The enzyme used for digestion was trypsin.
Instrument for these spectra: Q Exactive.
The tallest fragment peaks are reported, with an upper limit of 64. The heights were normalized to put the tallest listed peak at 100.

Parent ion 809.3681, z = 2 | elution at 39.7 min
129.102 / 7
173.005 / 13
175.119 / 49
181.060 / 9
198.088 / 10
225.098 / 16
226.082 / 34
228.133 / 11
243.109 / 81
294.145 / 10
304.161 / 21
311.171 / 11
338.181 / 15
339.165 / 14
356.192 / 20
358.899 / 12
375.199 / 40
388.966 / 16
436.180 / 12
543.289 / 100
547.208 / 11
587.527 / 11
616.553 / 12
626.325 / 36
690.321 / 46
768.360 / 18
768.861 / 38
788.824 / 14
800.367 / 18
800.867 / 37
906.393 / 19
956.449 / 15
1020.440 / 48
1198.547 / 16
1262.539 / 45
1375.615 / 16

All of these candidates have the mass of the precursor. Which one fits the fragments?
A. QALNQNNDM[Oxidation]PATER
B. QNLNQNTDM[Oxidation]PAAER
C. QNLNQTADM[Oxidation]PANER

Option B. Matched fragment ions of the b and y series: 2 for A, 11 for B and 7 for C.

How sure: 0.99
Identified fragments: 175.119 -> y1, 225.098 -> b2-H2O, 226.082 -> b2-NH3, 228.133 -> NL internal, 243.109 -> b2, 304.161 -> y2, 338.181 -> b3-H2O, 339.165 -> b3-NH3, 356.192 -> b3, 375.199 -> y3, 543.289 -> y5, 626.325 -> y6-CH4SO, 690.321 -> y6, 800.367 -> parent-H2O^2+, 906.393 -> y8, 1020.440 -> y9, 1198.547 -> y11-CH4SO, 1262.539 -> y11, 1375.615 -> y12